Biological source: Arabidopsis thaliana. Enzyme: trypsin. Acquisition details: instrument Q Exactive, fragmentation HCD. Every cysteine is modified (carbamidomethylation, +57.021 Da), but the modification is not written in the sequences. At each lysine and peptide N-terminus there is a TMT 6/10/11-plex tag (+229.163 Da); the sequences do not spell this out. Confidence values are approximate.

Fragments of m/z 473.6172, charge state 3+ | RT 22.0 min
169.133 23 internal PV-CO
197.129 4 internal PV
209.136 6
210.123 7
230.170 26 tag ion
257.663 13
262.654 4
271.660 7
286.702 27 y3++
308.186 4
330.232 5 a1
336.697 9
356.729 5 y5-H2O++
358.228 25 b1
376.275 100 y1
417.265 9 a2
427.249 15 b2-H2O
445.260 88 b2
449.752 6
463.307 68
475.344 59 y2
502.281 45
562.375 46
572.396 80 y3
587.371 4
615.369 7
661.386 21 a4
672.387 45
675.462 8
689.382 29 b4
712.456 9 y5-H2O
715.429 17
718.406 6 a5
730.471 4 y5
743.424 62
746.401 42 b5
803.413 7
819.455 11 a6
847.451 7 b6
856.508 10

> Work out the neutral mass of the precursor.
The neutral mass is 1417.830 Da, from (m/z − 1.00728) × 3.

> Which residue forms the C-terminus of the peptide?
Lysine [K].

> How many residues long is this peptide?
A total of 9 residues.

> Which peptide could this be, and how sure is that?
QSPFGTPVK
Match probability: 0.99
Runners-up: n/a

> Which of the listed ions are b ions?
b1, b2, b4, b5 and b6.

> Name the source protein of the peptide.
Peptidyl-prolyl cis-trans isomerase FKBP16-4, chloroplastic (FKBP16-4, Q9SR70), residues 218 to 226 (other genes whose proteins hold it: 1).